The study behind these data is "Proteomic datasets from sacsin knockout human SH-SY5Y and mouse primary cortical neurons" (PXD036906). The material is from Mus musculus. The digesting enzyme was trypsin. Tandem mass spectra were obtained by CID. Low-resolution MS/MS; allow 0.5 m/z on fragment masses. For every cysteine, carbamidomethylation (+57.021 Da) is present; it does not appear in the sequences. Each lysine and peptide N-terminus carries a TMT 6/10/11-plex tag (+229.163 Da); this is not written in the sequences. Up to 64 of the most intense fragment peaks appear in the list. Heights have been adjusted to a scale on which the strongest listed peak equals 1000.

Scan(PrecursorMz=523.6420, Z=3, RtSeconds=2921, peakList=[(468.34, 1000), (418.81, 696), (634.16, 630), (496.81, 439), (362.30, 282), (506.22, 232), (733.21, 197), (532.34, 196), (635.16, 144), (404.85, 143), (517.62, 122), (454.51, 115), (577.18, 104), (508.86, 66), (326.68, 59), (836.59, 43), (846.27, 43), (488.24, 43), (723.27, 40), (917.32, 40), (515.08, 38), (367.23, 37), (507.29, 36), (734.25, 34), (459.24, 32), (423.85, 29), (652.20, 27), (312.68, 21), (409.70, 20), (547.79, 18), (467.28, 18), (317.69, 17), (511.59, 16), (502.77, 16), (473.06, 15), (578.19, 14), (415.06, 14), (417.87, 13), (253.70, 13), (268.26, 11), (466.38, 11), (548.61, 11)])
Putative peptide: VHSVAIVGAPFSR
Chance of being right: 99%
Modified residues: only the fixed ones; Molecular formula: C69[13C]4H118N19[15N]O18; Theoretical neutral mass: 1567.9038 Da; Error: +0.3 ppm; Explained intensity: 88%; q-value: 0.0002; Source protein: Arginase-2, mitochondrial (Arg2, O08691); Residues: 23-35; Species: Mus musculus; Measured neutral mass: 1567.904 Da; Stretches of unproven order: V1-S3, P10-R13
Fragment annotation:
  326.68 b_4(2+)
  362.30 b_5(2+)
  367.23 y_7(2+)
  409.70 b_6-18(2+)
  418.81 b_6(2+)
  423.85 y_8(2+)
  468.34 b_7(2+)
  496.81 b_8(2+)
  506.22 y_4
  507.29 y_4 iso1
  508.86 y_10(2+)
  517.62 precursor-18(3+)
  532.34 b_9(2+)
  577.18 y_5
  578.19 y_5 iso1
  634.16 y_6
  635.16 y_6 iso1
  652.20 b_4
  723.27 b_5
  733.21 y_7
  734.25 y_7 iso1
  846.27 y_8
  917.32 y_9